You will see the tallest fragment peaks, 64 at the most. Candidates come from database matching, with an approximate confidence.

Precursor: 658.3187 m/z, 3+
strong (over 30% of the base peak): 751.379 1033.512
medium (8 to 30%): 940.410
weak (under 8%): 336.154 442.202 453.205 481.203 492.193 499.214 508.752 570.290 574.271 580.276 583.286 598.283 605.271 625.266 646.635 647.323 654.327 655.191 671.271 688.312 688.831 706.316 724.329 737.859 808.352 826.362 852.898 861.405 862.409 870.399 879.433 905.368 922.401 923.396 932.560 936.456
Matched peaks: 583.286 [y4]; 654.327 [y5 +A]; 751.379 [y6 +P]; 879.433 [y7 +Q]; 936.456 [y8 +G]; 1033.512 [y9 +P]; 574.271 [y10++ +N]; 688.312 [y12++ +NN]; 737.859 [y13++ +V]; 336.154 [b3 +AYT]; 499.214 [b4 +Y]; 598.283 [b5 +V]; 826.362 [b7 +NN]; 940.410 [b8 +N]; 862.409 [y7-NH3]; 508.752 [y9-NH3++]; 861.405 [y15-NH3++]; 481.203 [b4-H2O]; 580.276 [b5-H2O]; 808.352 [b7-H2O]; 922.401 [b8-H2O]; 923.396 [b8-NH3]; 570.290 [a5]; 442.202 [int. VNNN]; 605.271 [int. PAC[Carbamidomethyl]YL]
Candidates, best first:
  AYTYVNNNPGQPAC[Carbamidomethyl]YLK: secure, 99%
Modifications: carbamidomethylation on C14; Share of listed intensity explained: 87%; Backbone bonds with an ion: 10 of 16; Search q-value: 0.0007; Precursor neutral mass: 1971.934 Da

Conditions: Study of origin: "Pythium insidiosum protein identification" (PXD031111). Sample from Pythium sp. PV So7. Experimental condition: strain: Pi-S; material: cell-free culture filtrate; medium: Sabouraud dextrose broth; time: 7 days; treatment: 25 °C (ambient temperature). For digestion, trypsin was used. Note that the instrument was Bruker Daltonics micrOTOF series.